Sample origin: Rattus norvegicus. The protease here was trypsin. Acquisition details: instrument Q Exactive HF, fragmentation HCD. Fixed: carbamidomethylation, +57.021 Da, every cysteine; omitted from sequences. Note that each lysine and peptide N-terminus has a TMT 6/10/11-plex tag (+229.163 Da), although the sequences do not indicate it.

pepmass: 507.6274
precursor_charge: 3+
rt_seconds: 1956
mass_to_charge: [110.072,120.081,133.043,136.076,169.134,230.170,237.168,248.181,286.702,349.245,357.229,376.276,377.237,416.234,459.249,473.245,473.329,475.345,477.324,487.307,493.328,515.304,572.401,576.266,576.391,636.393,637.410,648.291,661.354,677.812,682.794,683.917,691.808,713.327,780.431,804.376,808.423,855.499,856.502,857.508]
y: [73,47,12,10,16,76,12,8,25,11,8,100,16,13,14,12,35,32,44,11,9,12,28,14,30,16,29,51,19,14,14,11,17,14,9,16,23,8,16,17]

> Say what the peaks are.
376.28	y1 +K
477.32	y2 +T
576.39	y3 +V
357.23	y4 2+ +H
661.35	b4
808.42	b5 +F
473.25	b6 2+ +H
780.43	a5
110.07	Imm-H
120.08	Imm-F
133.04	Imm-C(cam)
230.17	cleaved tag

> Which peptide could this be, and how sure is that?
IACSFHVTK
Certainty: 99%
Other possibilities: n/a

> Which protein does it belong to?
Oxidoreductase NAD-binding domain-containing protein 1 (Oxnad1, A6KFX2), residues 261 to 269.

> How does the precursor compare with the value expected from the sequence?
A theoretical m/z of 507.6268 puts the error at +1.1 ppm.

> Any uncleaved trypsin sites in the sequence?
No missed sites.

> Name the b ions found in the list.
b4, b5 and b6.